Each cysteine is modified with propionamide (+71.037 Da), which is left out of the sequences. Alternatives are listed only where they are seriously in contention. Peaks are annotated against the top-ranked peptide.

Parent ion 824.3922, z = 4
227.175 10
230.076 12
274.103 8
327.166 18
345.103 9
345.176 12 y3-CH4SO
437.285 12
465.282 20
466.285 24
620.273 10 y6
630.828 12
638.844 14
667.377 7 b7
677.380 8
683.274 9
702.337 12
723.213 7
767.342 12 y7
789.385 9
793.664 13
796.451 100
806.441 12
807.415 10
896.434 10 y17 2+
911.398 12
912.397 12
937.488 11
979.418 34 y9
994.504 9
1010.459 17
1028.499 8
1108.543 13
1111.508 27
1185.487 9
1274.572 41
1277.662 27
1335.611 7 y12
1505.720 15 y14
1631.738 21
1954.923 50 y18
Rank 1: GPVSQVVEEDNSVYNTAGIEVKPDFPGGM[+15.9949]DK (fairly confident, 85%); else none of these (doubtful, 15%)
Modified residues: oxidation on M29; Molecular formula: C142H220N36O52S; Theoretical neutral mass: 3293.5398 Da; Matched intensity: 23%; Bonds covered: 8 of 30; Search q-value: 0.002

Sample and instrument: The sample comes from Flavobacterium johnsoniae. Recorded for this sample: strain: CJ1827 (streptomycin-resistant derivative of ATCC 17061); material: cell lysate; medium: Casitone Yeast Extract (CYE); extract: anti-GFP co-immunoprecipitation after DSSO cross-linking. The digest was prepared with trypsin. Acquisition was done on Q Exactive Plus. Multiply charged fragments may be listed at their singly charged m/z, since the data were charge-deconvoluted.